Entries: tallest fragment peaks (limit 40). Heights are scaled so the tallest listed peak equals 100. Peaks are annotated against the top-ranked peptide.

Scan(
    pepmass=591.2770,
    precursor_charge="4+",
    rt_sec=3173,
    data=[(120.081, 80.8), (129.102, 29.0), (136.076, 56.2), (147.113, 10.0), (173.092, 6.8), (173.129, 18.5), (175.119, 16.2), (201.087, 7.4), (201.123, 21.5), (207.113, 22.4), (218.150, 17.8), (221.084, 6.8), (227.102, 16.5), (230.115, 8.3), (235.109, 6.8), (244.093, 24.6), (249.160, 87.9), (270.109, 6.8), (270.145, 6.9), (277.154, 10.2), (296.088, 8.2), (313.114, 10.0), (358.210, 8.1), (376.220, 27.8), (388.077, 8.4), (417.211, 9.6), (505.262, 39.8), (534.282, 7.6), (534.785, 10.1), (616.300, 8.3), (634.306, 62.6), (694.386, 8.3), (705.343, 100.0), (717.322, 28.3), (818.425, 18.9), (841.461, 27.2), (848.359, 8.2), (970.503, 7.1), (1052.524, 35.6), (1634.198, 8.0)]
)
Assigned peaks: imm. F (120.08) | y1-H2O+ (129.10) | imm. Y (136.08) | y1+ (147.11) | internal TA (173.09) | internal AE (201.09) | y2-NH3+ (201.12) | internal SF-CO (207.11) | y2+ (218.15) | internal GTA (230.12) | internal SF (235.11) | internal DQ (244.09) | a2+ (249.16) | b2+ (277.15) | y4-H2O+ (358.21) | y4+ (376.22) | b4-H2O+ (417.21) | y5+ (505.26) | y6-H2O+ (616.30) | y6+ (634.31) | y7+ (705.34) | b8-H2O+ (717.32) | y8+ (818.43) | b9-H2O+ (848.36) | y10+ (1052.52)
Ranking:
1. YIGTEGGGMDQSISFLAEEGTAK via the M+1 peak [0.85]
Modifications: none
Theoretical neutral mass: 2360.0842 Da
Intensity explained: 82%
Cleavages seen: 9 of 22
Taxon: Homo sapiens
Observed mass: 2361.079 Da (M+1 peak)
Residues whose order the peaks leave open: Y1-I2, G3-I13, S14-F15, G20-T21

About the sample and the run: Organism of origin: Homo sapiens. Protease used: trypsin. Precursor fragmentation: HCD.